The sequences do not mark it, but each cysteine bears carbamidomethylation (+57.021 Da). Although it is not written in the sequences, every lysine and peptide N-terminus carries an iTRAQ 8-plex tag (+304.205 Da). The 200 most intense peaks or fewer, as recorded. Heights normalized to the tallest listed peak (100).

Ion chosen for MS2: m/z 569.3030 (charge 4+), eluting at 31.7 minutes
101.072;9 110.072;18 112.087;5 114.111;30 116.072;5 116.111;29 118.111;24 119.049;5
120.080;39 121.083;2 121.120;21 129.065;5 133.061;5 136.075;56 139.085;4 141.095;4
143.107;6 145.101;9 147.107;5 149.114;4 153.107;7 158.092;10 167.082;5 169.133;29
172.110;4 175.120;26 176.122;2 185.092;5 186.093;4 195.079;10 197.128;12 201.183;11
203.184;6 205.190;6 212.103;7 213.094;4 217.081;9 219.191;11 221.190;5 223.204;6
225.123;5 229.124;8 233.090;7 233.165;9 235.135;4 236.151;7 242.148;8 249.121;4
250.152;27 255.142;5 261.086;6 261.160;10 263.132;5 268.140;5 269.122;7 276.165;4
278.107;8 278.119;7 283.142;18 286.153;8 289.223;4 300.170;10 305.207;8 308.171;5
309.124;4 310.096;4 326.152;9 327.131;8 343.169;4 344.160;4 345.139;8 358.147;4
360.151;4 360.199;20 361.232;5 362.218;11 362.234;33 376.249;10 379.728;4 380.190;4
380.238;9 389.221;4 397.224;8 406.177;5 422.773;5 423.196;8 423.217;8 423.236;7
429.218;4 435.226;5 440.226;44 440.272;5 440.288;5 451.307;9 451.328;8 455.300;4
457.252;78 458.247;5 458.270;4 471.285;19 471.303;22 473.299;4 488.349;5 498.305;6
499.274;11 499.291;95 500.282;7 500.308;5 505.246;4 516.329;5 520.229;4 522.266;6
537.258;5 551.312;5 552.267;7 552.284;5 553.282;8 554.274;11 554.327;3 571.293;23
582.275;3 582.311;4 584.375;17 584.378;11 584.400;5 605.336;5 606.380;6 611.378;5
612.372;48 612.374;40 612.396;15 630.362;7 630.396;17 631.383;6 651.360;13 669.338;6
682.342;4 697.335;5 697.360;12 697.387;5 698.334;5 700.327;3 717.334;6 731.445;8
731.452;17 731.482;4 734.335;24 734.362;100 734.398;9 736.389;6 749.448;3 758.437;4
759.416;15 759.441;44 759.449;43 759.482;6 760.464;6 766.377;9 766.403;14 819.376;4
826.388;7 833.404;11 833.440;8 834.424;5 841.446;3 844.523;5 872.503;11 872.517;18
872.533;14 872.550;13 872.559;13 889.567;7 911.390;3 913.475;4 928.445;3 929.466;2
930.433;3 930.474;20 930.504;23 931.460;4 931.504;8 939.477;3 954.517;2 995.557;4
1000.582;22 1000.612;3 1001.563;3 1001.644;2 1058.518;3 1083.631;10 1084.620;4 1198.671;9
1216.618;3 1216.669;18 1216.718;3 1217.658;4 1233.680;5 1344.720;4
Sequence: GHLFLQTDQPVYNPGQR (0.99)
Modifications: only the fixed ones; Formula: C95[13C]7H156N29[15N]O29; Monoisotopic mass: 2273.1860 Da; Error: -1.4 ppm; Share of listed intensity explained: 49%; Bonds covered: 15 of 16; Organism: Felis catus
Fragment ions:
734.36 → y6+
499.29 → b2+
457.25 → y4+
136.08 → imm. Y
440.23 → y4-NH3+
759.45 → b4+
612.37 → b3+
362.23 → b1+
114.11 → reporter ion
169.13 → internal-PV-CO
116.11 → reporter ion
250.15 → b2++
175.12 → y1+
118.11 → reporter ion
571.29 → y5+
1000.58 → b6+
471.30 → a2+
121.12 → reporter ion
930.47 → y8+
360.20 → y3+
110.07 → imm. H
283.14 → internal-PGQ
1216.67 → b8+
731.45 → a4+
872.53 → b5+
197.13 → internal-PV
554.27 → y5-NH3+
584.38 → a3+
158.09 → y1-NH3+
1083.63 → b7-H2O+
261.16 → internal-LF
217.08 → internal-TD
233.17 → internal-LF-CO
101.07 → imm. Q
1198.67 → b8-H2O+
327.13 → internal-QTD-H2O
833.44 → y7+
345.14 → internal-QTD
286.15 → y5++
242.15 → internal-LQ
212.10 → internal-NP
717.33 → y6-NH3+
551.31 → b7++
112.09 → imm. R-NH3
1344.72 → b9+
389.22 → internal-FLQ
343.17 → y3-NH3+
1084.62 → b7-NH3+
176.12 → y1+ iso1

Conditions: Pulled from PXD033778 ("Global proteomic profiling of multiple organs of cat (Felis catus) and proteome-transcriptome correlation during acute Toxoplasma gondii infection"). Source species: Felis catus. Experimental condition: time: 7 days post-infection. Protease used: trypsin. The measurements were made on TripleTOF 5600.